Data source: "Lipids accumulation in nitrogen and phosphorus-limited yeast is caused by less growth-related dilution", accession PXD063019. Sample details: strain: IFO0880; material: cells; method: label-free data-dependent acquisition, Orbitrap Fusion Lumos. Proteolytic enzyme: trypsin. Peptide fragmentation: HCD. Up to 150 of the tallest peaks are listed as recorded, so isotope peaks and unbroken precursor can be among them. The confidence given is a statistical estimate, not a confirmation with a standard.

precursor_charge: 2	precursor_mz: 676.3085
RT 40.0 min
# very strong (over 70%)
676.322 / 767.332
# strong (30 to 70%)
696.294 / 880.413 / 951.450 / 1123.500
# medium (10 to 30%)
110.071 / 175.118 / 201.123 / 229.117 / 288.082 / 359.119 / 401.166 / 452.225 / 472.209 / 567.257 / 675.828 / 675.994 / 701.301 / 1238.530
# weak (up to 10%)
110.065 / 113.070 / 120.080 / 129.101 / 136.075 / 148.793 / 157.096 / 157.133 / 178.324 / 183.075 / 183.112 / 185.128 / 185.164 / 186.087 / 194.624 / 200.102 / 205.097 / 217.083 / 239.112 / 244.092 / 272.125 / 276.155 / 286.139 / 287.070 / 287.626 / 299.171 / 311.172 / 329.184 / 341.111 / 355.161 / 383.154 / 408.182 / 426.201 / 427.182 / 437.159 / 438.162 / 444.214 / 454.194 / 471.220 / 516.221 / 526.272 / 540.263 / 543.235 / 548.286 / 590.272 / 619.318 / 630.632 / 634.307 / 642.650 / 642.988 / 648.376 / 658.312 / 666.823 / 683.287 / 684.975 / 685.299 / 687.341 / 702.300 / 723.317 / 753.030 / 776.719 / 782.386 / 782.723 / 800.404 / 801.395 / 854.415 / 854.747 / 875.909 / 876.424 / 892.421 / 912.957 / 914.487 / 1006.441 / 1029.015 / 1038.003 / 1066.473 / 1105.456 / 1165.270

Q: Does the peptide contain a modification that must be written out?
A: No, none.

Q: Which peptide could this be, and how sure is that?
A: LDGDALAEDNYR
How sure: 0.99

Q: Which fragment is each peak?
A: 175.118 = y1 +R, 452.225 = y3 +NY, 567.257 = y4 +D, 696.294 = y5 +E, 767.332 = y6 +A, 880.413 = y7 +L, 951.450 = y8 +A, 1066.473 = y9 +D, 1123.500 = y10 +G, 1238.530 = y11 +D, 229.117 = b2 +LD, 286.139 = b3 +G, 401.166 = b4 +D, 472.209 = b5 +A, 383.154 = b4-H2O, 454.194 = b5-H2O, 201.123 = a2, 157.133 = internal AL-CO, 185.128 = internal AL, 244.092 = internal GDA, 288.082 = internal DGD, 341.111 = internal EDN-H2O, 359.119 = internal EDN, 136.075 = immonium Y

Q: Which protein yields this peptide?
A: SART-1 protein (FGENESH: predicted gene_16.133, A0A0K3CVB0, Rhodotorula toruloides), residues 41 to 52; number of other genes with the same peptide: 1.